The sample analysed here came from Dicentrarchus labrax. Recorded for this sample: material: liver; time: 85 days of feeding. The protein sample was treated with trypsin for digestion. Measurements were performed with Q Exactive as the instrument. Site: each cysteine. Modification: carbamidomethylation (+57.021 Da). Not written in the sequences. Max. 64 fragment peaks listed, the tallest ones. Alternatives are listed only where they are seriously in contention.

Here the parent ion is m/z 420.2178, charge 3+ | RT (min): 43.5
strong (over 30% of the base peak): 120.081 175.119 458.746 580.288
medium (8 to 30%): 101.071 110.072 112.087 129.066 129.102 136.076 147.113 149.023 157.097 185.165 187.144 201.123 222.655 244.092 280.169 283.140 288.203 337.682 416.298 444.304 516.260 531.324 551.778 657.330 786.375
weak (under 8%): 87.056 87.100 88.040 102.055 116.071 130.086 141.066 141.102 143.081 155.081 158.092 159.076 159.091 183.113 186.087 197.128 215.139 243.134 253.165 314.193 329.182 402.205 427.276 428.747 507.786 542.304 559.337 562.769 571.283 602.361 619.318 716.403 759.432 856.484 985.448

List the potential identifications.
{"VGADLEDDIRR": "very high, 99%"}

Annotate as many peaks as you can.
{"175.119": "y1 +R", "444.304": "y3 +IR", "222.655": "y3^2", "280.169": "y4^2 +D", "337.682": "y5^2 +D", "402.205": "y6^2 +E", "458.746": "y7^2 +L", "516.260": "y8^2 +D", "551.778": "y9^2 +A", "580.288": "y10^2 +G", "157.097": "b2 +VG", "158.092": "y1-NH3", "314.193": "y2-NH3", "427.276": "y3-NH3", "542.304": "y4-NH3", "657.330": "y5-NH3", "786.375": "y6-NH3", "571.283": "y10-H2O^2", "129.102": "a2", "101.071": "int. GA-CO", "129.066": "int. GA", "215.139": "int. LE-CO", "243.134": "int. LE", "244.092": "int. GAD", "88.040": "immonium D", "102.055": "immonium E", "112.087": "immonium R-NH3"}
Likely interfering peptide: FPGQLNADLRK [z=3] - y1 147.113, y3 416.298, y4 531.324, y5 602.361, y6 716.403